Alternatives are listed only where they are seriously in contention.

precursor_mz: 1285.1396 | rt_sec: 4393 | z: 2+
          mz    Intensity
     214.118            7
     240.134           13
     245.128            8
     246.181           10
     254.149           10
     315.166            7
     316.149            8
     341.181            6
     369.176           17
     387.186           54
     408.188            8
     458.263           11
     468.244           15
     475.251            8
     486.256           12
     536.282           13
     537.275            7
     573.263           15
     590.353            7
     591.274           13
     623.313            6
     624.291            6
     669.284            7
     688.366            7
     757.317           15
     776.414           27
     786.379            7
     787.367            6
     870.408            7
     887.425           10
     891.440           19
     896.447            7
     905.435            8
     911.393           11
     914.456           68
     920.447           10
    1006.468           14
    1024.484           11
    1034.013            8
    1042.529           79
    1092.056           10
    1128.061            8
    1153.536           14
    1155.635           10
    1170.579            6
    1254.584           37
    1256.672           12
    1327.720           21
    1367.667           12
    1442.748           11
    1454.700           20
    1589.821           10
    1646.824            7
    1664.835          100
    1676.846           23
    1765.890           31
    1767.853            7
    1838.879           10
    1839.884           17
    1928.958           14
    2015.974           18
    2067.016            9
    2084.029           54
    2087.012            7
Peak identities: y5 = 590.35, y7 +GE = 776.41, y8 +D = 891.44, y9 +D = 1006.47, y10 +F = 1153.54, y11 +T = 1254.58, y12 +I = 1367.67, y13 +S = 1454.70, y15 +PL = 1664.84, y16 +T = 1765.89, y17 +Y = 1928.96, y18 +S = 2015.97, y19 +A = 2087.01, y21^2 +PA = 1128.06, b2 +VN = 214.12, b3 +T = 315.17, b9 = 905.44, y15-H2O = 1646.82, b6-H2O = 536.28, b7-H2O = 623.31, b8-H2O = 786.38, b8-NH3 = 787.37, b9-H2O = 887.43, internal PAA = 240.13, internal TPAA = 341.18, internal PAASYT = 591.27
Sequence: VNTPAASYTPLSITFDDGEQTTIK (confident)
Mass error: +2.0 ppm | Matched intensity: 41% | Backbone bonds with an ion: 15 of 23 | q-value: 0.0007 | From protein: Sialic acid-specific 9-O-acetylesterase (PBR_0354, D8DY05) | Taxon: Segatella baroniae
Probably co-isolated: ATVDVPFYSFDATIKPENVNDVK, 2+, precursor 1285.14. Ions: y2 = 246.18, b4 = 387.19, y4 = 475.25, b5 = 486.26, y6 = 688.37, y8 = 914.46, y10 = 1155.64, y12 = 1327.72, y13 = 1442.75, y14 = 1589.82, y15 = 1676.85, y18 = 2084.03

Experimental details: The specimen is from Segatella baroniae B14. Proteolysis was carried out with trypsin. Acquisition: HCD on Q Exactive HF.